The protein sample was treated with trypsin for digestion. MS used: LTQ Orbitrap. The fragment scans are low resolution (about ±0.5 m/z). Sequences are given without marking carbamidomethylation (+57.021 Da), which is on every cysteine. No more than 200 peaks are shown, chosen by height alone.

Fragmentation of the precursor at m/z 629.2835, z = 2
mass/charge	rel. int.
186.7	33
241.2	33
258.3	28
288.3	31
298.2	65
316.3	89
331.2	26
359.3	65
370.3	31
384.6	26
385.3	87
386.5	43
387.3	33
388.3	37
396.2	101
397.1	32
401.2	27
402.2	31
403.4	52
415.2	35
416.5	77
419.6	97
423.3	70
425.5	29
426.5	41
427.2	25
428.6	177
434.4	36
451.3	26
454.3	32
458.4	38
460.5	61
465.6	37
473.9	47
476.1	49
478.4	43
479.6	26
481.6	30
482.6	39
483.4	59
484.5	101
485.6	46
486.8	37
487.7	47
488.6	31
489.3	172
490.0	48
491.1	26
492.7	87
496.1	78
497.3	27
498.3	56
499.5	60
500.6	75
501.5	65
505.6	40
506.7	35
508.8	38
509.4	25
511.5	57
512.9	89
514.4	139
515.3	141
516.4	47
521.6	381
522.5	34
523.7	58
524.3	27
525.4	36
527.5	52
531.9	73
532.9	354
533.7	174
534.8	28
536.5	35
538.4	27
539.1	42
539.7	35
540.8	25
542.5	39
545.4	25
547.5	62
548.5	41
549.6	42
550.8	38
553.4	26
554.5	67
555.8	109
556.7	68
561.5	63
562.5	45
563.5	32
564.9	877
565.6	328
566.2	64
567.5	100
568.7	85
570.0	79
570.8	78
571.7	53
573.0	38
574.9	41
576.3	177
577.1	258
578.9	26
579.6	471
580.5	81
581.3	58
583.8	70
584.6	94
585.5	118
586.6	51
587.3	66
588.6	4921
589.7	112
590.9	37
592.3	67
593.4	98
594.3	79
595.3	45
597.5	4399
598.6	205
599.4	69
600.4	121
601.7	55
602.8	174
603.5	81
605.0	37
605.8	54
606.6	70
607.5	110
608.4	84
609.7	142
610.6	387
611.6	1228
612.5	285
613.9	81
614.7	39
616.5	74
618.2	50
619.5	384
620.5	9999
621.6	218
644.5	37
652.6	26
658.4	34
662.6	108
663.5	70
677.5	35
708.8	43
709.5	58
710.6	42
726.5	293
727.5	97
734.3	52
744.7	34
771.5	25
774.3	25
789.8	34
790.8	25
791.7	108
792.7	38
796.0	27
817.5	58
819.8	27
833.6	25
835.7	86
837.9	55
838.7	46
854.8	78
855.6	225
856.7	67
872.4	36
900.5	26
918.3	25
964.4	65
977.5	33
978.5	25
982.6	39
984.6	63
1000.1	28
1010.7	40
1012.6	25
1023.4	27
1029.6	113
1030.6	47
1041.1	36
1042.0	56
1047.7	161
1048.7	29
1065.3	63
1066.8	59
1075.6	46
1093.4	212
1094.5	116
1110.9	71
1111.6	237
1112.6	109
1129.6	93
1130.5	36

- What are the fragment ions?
  y4 (579.6); y5 (726.5); y6 (855.6); y8++ (521.6); y9++ (564.9); b9-H2O (1093.4); prec-H2O++ (620.5); y4 isotope (580.5); y5 isotope (727.5); y6 isotope (856.7); b9-H2O isotope (1094.5)

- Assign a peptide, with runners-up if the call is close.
  ESGEEFRM(+15.99)EK
P(correct): 99%